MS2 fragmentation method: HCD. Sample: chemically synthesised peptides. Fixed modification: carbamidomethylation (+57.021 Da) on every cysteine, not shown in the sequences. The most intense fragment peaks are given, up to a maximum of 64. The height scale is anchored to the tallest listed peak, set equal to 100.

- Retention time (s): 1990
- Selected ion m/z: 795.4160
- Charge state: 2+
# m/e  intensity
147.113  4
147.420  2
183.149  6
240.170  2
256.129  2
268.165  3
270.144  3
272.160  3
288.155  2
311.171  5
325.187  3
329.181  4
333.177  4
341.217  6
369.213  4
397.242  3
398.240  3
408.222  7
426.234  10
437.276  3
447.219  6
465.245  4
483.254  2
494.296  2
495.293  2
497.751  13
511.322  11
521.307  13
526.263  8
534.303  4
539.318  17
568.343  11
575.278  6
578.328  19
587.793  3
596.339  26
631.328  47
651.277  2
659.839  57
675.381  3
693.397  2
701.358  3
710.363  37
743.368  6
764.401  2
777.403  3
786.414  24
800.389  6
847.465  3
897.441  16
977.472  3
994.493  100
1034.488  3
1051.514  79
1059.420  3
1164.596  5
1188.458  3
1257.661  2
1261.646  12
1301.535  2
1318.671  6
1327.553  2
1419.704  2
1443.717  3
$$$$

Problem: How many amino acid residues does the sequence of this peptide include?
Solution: Peptide length = 18 residues.

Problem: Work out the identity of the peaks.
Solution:
147.113: y1 +K
333.177: y3 +GE
447.219: y4 +N
575.278: y6 +GA
743.368: y8 +PA
800.389: y9 +G
897.441: y10 +P
994.493: y11 +P
497.751: y11^2+
1051.514: y12 +G
526.263: y12^2+
1164.596: y13 +I
1261.646: y14 +P
631.328: y14^2+
1318.671: y15 +G
659.839: y15^2+
710.363: y16^2+ +T
272.160: b3 +GLT
329.181: b4 +G
426.234: b5 +P
539.318: b6 +I
596.339: b7 +G
693.397: b8 +P
847.465: b10 +PG
1257.661: b15
1443.717: b17 +GE
977.472: y11-17
1034.488: y12-17
701.358: y16-18^2+
311.171: b4-18
408.222: b5-18
521.307: b6-18
578.328: b7-18
675.381: b8-18
398.240: a5
511.322: a6
568.343: a7
786.414: parent-18^2+
256.129: internal TGP
268.165: internal GPI
325.187: internal GPIG
369.213: internal LTGP

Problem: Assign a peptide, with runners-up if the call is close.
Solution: GLTGPIGPPGPAGANGEK
P(correct): 99%

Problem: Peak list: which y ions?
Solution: y1, y3, y4, y6, y8, y9, y10, y11, y12, y13, y14, y15 and y16.